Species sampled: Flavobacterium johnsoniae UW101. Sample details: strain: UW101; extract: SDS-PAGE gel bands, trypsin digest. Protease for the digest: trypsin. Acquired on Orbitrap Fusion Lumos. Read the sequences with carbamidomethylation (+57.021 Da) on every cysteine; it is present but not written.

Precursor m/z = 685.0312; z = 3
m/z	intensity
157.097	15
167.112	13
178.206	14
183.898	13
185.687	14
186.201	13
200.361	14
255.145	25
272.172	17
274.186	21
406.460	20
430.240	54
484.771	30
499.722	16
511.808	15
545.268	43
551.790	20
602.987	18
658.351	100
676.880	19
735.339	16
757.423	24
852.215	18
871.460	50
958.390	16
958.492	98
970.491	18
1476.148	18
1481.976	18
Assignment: GVM(ox)LSHKNIVSNVLDSAPR (confidence 90%)
PTMs: oxidation on M3
Theoretical neutral mass: 2052.0786 Da
Explained intensity: 55%
Backbone bonds with an ion: 8 of 18
Protein match: AMP-dependent synthetase and ligase (Fjoh_4728, A5FAN8)
Location: 190-208
Protein's organism: Flavobacterium johnsoniae
Observed mass: 2052.072 Da
Order taken from the database: G1-V2, M3-V10, S16-A17, P18-R19
Ion assignments:
- b2, 157.097
- y2-NH3, 255.145
- y2, 272.172
- y4, 430.240
- y5, 545.268
- y6, 658.351
- y7, 757.423
- y8, 871.460
- y9, 958.492